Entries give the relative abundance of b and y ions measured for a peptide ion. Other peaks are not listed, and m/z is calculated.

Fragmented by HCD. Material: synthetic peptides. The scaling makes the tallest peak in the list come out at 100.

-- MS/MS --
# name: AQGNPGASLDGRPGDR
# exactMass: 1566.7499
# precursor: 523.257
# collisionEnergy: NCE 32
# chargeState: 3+
n	m/z	Int.	ion
1	175.119	11	y1
2	200.103	19	b2
3	257.124	4	b3
4	329.175	19	y6++
5	371.167	3	b4
6	386.688	2	y7++
7	443.230	2	y8++
8	444.220	6	y4
9	486.746	6	y9++
10	522.265	6	y10++
11	550.776	16	y11++
12	599.302	100	y12++
13	656.324	12	y13++
14	657.343	5	y6
15	684.834	98	y14++

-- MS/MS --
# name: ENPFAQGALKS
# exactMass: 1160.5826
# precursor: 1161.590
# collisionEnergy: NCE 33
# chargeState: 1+
n	m/z	Int.	ion
1	234.145	35	y2
2	244.093	100	b2
3	341.146	30	b3
4	347.229	17	y3
5	418.266	10	y4
6	475.287	66	y5
7	488.214	51	b4
8	559.251	49	b5
9	603.346	31	y6
10	674.383	42	y7
11	687.310	28	b6
12	744.331	29	b7
13	815.368	52	b8
14	918.504	86	y9
15	928.452	11	b9

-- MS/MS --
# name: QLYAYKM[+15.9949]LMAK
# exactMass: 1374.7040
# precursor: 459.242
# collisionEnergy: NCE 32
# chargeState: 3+
n	m/z	Int.	ion
1	147.113	100	y1
2	218.150	66	y2
3	242.150	10	b2
4	349.190	38	y3
5	369.206	34	y6++
6	405.213	3	b3
7	450.738	79	y7++
8	462.274	34	y4
9	486.256	76	y8++
10	567.788	45	y9++
11	609.310	52	y5
12	615.307	3	b10++
13	624.330	14	y10++
14	639.314	10	b5
15	737.405	31	y6
16	900.468	14	y7
17	971.505	7	y8

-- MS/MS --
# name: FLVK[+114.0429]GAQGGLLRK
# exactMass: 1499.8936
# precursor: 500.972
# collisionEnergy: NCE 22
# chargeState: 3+
n	m/z	Int.	ion
1	261.160	22	b2
2	322.216	2	y6++
3	360.228	4	b3
4	386.245	2	y7++
5	416.298	2	y3
6	429.745	1	b7++
7	450.275	13	y9++
8	571.344	28	y10++
9	586.404	2	y5
10	602.366	4	b4
11	620.878	100	y11++
12	643.425	7	y6
13	677.420	13	y12++
14	730.425	2	b6
15	771.484	1	y7

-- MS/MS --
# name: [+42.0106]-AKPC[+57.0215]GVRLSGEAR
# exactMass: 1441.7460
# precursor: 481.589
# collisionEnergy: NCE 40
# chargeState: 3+
n	m/z	Int.	ion
1	175.119	30	y1
2	246.156	71	y2
3	394.722	1	y7++
4	432.220	5	y4
5	444.257	2	y8++
6	472.767	14	y9++
7	519.252	12	y5
8	552.783	26	y10++
9	601.309	100	y11++
10	632.336	13	y6
11	665.356	3	y12++

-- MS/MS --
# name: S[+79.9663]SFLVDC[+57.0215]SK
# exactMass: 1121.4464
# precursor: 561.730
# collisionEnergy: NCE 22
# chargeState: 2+
n	m/z	Int.	ion
1	147.113	5	y1
2	234.145	4	y2
3	255.038	15	b2
4	394.175	20	y3
5	402.106	8	b3
6	434.715	5	y7++
7	509.202	76	y4
8	515.190	12	b4
9	608.271	100	y5
10	614.259	3	b5
11	721.355	64	y6
12	868.423	21	y7

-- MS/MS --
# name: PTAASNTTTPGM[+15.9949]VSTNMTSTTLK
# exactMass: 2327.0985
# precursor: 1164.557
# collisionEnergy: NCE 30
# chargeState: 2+
n	m/z	Int.	ion
1	199.108	7	b2
2	270.145	20	b3
3	341.182	20	b4
4	428.214	9	b5
5	462.292	5	y4
6	542.257	9	b6
7	549.324	9	y5
8	643.305	7	b7
9	650.372	9	y6
10	742.360	9	y14++
11	781.412	9	y7
12	845.400	20	b9
13	895.455	7	y8
14	996.503	9	y9
15	1083.535	32	y10
16	1146.510	23	b12
17	1182.604	9	y11
18	1483.713	100	y14
19	1584.761	23	y15

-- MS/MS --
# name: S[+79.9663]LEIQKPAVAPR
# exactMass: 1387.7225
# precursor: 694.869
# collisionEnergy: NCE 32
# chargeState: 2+
n	m/z	Int.	ion
1	175.119	4	y1
2	272.172	6	y2
3	281.090	7	b2
4	343.209	11	y3
5	369.735	5	y7++
6	410.132	15	b3
7	433.764	3	y8++
8	442.277	6	y4
9	490.306	16	y9++
10	513.314	3	y5
11	554.827	10	y10++
12	610.367	100	y6
13	611.369	27	y11++
14	738.462	36	y7
15	866.521	45	y8
16	979.605	27	y9
17	1108.647	5	y10

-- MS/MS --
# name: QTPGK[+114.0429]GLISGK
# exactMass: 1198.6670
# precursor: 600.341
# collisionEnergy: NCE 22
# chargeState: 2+
n	m/z	Int.	ion
1	147.113	2	y1
2	204.134	3	y2
3	230.114	20	b2
4	291.166	11	y3
5	404.250	4	y4
6	485.788	100	y9++
7	536.311	4	y10++
8	574.356	12	y6
9	873.515	2	y8
10	909.515	2	b8
11	970.568	49	y9

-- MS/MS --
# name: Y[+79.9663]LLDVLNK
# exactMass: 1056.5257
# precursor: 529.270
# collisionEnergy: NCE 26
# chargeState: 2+
n	m/z	Int.	ion
1	147.113	7	y1
2	261.156	21	y2
3	351.213	2	y6++
4	357.121	48	b2
5	374.240	25	y3
6	407.755	2	y7++
7	470.205	8	b3
8	473.308	18	y4
9	585.232	10	b4
10	588.335	64	y5
11	684.300	9	b5
12	701.419	100	y6
13	797.384	3	b6
14	814.503	8	y7
15	911.427	1	b7

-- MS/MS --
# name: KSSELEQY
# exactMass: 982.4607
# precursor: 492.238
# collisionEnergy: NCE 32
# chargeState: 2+
n	m/z	Int.	ion
1	182.081	100	y1
2	216.134	5	b2
3	273.150	2	b5++
4	303.166	4	b3
5	310.140	9	y2
6	337.671	2	b6++
7	432.209	28	b4
8	545.293	56	b5
9	674.336	52	b6
10	768.341	4	y6
11	802.394	22	b7

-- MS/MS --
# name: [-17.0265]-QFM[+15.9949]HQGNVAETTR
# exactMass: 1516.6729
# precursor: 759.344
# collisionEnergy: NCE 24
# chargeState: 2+
n	m/z	Int.	ion
1	175.119	6	y1
2	276.167	7	y2
3	377.214	20	y3
4	406.143	11	b3
5	506.257	20	y4
6	543.202	31	b4
7	556.776	58	y10++
8	577.294	37	y5
9	630.294	17	y11++
10	671.261	58	b5
11	676.362	12	y6
12	728.282	4	b6
13	790.405	12	y7
14	842.325	10	b7
15	847.427	100	y8
16	941.393	24	b8
17	975.485	56	y9
18	1012.431	10	b9
19	1112.544	10	y10
20	1141.473	13	b10

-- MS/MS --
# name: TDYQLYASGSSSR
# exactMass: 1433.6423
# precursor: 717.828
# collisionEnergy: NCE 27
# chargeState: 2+
n	m/z	Int.	ion
1	175.119	2	y1
2	217.082	12	b2
3	262.151	2	y2
4	349.183	3	y3
5	380.145	14	b3
6	436.215	4	y4
7	493.237	19	y5
8	508.204	21	b4
9	528.259	2	y10++
10	580.269	37	y6
11	609.791	4	y11++
12	621.288	21	b5
13	651.306	61	y7
14	784.351	5	b6
15	814.369	100	y8
16	855.388	2	b7
17	927.453	55	y9
18	1055.512	16	y10
19	1218.575	4	y11